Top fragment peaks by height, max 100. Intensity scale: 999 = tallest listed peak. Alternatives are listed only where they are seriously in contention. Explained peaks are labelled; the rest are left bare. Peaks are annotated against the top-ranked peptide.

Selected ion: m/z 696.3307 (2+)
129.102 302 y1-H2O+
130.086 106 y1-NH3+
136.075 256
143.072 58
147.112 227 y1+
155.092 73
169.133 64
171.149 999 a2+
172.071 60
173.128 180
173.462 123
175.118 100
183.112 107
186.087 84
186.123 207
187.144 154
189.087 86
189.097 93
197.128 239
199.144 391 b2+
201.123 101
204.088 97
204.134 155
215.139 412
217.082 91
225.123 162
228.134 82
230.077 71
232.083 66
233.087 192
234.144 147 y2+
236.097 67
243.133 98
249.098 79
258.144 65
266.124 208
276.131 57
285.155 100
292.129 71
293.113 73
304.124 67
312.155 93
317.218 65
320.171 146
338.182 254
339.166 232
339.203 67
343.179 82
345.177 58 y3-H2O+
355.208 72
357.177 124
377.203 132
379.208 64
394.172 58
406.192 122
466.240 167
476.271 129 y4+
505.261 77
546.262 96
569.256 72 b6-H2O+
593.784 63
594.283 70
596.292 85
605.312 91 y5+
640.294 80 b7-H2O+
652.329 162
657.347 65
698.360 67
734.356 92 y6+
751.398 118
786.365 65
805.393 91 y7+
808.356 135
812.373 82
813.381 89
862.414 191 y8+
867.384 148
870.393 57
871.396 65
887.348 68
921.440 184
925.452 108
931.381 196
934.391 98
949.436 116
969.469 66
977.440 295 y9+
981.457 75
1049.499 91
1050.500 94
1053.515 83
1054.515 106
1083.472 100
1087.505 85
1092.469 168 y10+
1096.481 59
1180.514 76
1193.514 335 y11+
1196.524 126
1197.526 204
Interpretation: VVTDN[+0.9840]GAEELESK
Reliability: 0.99
Error: +0.3 ppm
Matched intensity: 29%
Cleavages seen: 10 of 12
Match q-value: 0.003
Observed mass: 1390.647 Da

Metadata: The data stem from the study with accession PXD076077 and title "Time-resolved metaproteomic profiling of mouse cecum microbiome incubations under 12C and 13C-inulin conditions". Proteolytic enzyme: trypsin. Peptides were fragmented with HCD and the spectra were recorded on Orbitrap Fusion.